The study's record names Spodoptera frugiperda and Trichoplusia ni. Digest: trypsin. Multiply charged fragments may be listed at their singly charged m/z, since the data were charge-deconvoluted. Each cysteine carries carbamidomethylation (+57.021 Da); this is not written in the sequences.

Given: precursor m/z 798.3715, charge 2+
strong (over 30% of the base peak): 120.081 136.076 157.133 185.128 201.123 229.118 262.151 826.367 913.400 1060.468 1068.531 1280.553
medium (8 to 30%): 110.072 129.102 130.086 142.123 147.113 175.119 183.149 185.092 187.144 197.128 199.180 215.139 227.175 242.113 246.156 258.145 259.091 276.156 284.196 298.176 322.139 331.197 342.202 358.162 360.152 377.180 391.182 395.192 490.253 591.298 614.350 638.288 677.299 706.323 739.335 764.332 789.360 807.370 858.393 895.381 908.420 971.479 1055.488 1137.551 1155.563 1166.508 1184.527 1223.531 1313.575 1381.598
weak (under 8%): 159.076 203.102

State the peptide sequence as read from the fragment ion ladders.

Precursor record: m/z 798.3715 | charge 2+ | neutral mass 1594.728 Da.

Reading the y ions from the C-terminus, with water plus a proton (19.018) as the start:
y1 175.119: +156.101 = R
y2 262.151: +87.032 = S
y3 377.180: +115.029 = D
y5 638.288: +261.108 = possibly F + N (order not shown)
y6 739.335: +101.047 = T
y7 826.367: +87.032 = S
y8 913.400: +87.033 = S
y9 1060.468: +147.068 = F
y10 1223.531: +163.063 = Y
y11 1280.553: +57.022 = G
y12 1381.598: +101.045 = T
From: last y ion; to: whole peptide (MH+); difference: 214.14 = possibly L/I + T (order not shown)

Reading, N- to C-terminus: (214.14 Da)TGYFSST(261.108 Da)DSR (unresolved stretches are given as masses).

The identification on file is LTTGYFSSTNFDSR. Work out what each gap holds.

Gap 214.14 -> LT (214.132)
Gap 261.108 -> NF (261.111)
The whole peptide comes to 1594.726 Da, against 1594.728 measured.

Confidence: 99%
Marked peaks: 120.081 -> immonium F, 136.076 -> immonium Y, 159.076 -> int(TG), 175.119 -> y1, 185.092 -> int(TT-H2O), 187.144 -> a2, 197.128 -> b2-H2O, 203.102 -> int(TT), 215.139 -> b2, 262.151 -> y2, 298.176 -> b3-H2O, 322.139 -> int(TGY), 360.152 -> y3-NH3, 377.180 -> y3, 638.288 -> y5, 739.335 -> y6, 789.360 -> precursor-H2O^2, 826.367 -> y7, 895.381 -> y8-H2O, 913.400 -> y8, 1060.468 -> y9, 1223.531 -> y10, 1280.553 -> y11, 1381.598 -> y12